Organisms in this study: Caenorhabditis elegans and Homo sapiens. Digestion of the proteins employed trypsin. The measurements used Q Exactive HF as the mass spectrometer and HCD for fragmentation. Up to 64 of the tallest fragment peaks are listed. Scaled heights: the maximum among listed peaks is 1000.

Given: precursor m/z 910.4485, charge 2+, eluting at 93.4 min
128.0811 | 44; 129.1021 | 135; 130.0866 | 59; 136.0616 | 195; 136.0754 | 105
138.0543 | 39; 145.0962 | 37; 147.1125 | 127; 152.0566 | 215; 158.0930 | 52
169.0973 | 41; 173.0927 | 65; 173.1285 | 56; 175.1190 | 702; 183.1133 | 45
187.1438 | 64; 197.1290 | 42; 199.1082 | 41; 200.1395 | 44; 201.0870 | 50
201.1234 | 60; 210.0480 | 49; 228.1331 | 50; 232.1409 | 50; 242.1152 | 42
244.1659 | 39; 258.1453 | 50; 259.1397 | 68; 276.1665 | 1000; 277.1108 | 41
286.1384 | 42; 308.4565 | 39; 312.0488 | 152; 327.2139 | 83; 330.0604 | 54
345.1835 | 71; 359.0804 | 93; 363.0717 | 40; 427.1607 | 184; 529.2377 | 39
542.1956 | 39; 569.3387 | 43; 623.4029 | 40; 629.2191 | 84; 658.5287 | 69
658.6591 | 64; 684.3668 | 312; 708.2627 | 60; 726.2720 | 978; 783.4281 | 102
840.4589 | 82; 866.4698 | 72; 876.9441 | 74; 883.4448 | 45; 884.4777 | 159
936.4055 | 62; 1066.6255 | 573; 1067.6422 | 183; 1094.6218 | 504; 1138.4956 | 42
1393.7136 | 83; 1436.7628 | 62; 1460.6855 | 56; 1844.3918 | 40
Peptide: IGRIEDVTPIPSDC[Trioxidation]TR
Est. probability: 90%
Chemical formula: C74H126N22O29S
Precursor error: +2.3 ppm
Bond coverage: 10 of 15
Residues whose order the peaks leave open: I1-R3, I4-E5, P9-I10, S12-D13
Fragment annotation: 175.1190 -> y1 +R, 276.1665 -> y2 +T, 427.1607 -> y3 +C[Trioxidation], 629.2191 -> y5 +SD, 726.2720 -> y6 +P, 936.4055 -> y8 +PI, 327.2139 -> b3 +IGR, 569.3387 -> b5 +IE, 684.3668 -> b6 +D, 783.4281 -> b7 +V, 884.4777 -> b8 +T, 1094.6218 -> b10 +PI, 158.0930 -> y1-NH3, 259.1397 -> y2-NH3, 708.2627 -> y6-H2O, 866.4698 -> b8-H2O, 1066.6255 -> a10, 173.1285 -> internal-VT-CO, 183.1133 -> internal-VT-H2O, 199.1082 -> internal-TP, 201.1234 -> internal-VT